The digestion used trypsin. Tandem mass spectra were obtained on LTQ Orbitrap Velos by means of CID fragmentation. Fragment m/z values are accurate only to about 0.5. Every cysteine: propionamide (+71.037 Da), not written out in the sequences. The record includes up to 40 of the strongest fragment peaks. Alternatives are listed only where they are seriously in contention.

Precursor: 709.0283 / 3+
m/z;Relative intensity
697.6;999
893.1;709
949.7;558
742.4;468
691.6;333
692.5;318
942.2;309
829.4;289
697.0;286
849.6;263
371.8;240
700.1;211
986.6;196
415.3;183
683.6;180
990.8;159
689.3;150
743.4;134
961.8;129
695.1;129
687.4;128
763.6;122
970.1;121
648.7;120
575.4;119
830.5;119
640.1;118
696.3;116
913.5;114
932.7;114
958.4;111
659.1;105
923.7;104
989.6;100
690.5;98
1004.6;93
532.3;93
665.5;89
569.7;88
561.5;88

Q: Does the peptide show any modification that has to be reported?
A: No modifications to list.

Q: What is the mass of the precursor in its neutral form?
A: Computed: 2124.063 Da. Method: (m/z − 1.00728) × 3.

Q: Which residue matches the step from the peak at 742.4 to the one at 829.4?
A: The observed gap, 87.0, agrees with the residue mass of serine (S), 87.0.

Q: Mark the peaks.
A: 532.3: y5 | 742.4: y7 | 371.8: y7++ | 829.4: y8 | 415.3: y8++ | 958.4: y9 | 561.5: y10++ | 763.6: y13++ | 942.2: y16++ | 1004.6: b8 | 961.8: b16++ | 986.6: b8-H2O | 640.1: b10-H2O++ | 743.4: y7 iso1 | 830.5: y8 iso1

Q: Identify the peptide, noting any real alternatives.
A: EIDEIKYIYESPIEAQGK
Match confidence: 0.99
Also possible: none close

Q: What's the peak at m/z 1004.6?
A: m/z 1004.6 represents b8, namely the first 8 residues (EIDEIKYI), charge 1+.

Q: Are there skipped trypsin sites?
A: 1 (after K6).

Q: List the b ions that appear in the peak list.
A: b8 and b16.

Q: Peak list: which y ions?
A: y5, y7, y8, y9, y10, y13 and y16.